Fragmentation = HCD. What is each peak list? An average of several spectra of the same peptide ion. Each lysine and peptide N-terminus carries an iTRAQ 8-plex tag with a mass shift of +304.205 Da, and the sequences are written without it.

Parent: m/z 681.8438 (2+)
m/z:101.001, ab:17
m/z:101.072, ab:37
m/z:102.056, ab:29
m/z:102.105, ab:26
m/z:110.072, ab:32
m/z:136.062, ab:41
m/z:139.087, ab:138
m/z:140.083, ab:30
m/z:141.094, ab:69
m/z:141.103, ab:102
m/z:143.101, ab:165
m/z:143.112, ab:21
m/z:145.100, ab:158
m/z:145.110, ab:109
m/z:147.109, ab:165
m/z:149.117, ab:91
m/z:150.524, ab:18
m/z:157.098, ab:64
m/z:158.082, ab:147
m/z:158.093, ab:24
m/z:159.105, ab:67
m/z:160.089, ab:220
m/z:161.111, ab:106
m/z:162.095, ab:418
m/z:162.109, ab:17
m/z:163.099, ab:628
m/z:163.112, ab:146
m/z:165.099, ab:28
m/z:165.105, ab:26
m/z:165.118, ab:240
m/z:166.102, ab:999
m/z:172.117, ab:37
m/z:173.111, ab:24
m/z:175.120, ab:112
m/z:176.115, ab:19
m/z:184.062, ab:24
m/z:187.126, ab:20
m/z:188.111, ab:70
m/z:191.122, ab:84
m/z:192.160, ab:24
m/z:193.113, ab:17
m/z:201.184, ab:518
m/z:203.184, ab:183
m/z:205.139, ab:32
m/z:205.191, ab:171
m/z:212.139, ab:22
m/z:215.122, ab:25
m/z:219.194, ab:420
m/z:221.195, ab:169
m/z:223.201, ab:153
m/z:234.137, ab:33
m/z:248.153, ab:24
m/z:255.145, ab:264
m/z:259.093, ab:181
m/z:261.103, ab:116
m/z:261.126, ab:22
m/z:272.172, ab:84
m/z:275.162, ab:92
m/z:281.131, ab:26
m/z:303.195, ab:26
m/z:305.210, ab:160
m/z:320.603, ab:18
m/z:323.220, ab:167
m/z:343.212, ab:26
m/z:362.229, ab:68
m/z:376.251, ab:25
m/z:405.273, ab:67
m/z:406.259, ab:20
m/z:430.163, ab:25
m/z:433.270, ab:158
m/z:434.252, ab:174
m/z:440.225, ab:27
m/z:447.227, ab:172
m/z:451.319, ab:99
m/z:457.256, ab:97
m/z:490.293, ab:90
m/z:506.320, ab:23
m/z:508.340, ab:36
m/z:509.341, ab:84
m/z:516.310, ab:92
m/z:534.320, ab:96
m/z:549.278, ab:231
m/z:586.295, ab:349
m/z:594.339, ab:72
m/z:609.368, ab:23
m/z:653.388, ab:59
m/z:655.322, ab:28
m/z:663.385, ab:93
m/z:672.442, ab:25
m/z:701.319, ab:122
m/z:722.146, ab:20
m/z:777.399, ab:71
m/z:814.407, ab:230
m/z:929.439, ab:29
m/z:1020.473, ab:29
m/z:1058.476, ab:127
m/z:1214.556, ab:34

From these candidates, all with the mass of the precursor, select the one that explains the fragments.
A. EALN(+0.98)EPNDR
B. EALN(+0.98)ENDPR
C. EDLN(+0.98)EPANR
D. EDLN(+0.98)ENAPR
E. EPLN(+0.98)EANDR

The answer is D. In terms of matched b and y ions, the counts are 3 for A, 4 for B, 9 for C, 12 for D and 3 for E.

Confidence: 99%
Assignments: y5 = 586.295, y2-NH3 = 255.145, b2 = 549.278, y7 = 814.407, b1 = 434.252, whole tag = 305.210, y6 = 701.319, y1 = 175.120, y4 = 457.256, y2 = 272.172, b4 = 777.399, y8 = 929.439, immonium E = 102.056, b6 = 1020.473, y4-NH3 = 440.225, y3 = 343.212, y1-NH3 = 158.093, a1 = 406.259